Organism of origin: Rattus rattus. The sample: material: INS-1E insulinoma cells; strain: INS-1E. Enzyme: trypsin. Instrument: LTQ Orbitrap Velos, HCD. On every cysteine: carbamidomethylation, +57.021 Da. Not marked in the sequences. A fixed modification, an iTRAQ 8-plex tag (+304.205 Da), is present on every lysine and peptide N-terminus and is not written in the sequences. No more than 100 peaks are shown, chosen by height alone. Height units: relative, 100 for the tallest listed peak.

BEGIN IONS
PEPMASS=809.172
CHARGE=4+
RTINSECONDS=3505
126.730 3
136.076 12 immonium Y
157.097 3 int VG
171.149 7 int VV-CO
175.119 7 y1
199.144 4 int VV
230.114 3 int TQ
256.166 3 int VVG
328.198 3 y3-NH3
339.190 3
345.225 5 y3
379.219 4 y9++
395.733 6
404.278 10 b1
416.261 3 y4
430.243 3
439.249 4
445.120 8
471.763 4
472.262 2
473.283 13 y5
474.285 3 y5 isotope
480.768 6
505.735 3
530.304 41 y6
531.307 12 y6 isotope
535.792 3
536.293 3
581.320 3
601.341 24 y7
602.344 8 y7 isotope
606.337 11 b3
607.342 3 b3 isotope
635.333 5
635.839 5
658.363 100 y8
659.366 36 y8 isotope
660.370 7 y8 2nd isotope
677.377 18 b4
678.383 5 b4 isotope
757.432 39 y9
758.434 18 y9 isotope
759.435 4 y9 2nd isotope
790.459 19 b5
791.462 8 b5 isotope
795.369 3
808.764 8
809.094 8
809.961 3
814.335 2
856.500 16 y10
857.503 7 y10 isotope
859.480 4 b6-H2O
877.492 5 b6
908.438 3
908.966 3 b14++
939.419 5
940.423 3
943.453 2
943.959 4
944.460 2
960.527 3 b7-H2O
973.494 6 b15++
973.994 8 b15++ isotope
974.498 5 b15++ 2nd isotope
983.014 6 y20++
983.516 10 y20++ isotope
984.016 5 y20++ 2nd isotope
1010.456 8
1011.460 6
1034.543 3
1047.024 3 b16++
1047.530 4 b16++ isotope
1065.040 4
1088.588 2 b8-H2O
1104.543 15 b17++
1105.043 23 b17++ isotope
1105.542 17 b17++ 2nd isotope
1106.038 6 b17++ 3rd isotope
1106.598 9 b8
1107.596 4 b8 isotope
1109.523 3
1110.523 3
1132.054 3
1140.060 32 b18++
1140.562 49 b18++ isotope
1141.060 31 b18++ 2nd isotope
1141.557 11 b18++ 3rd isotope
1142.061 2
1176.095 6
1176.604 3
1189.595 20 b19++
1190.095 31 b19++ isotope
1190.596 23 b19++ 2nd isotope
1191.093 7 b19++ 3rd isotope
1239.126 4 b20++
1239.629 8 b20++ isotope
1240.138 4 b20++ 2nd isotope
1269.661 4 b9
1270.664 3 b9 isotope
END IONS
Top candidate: VSDAISTQYPVVDHEFDAVVVGAGGAGLR
How sure: 99%
Could also be: none close
Modifications: only the fixed ones; Share of listed intensity explained: 85%; Protein: Succinate dehydrogenase [ubiquinone] flavoprotein subunit, mitochondrial (Sdha, Q920L2); Residues: 39-67; Measured neutral mass: 3232.659 Da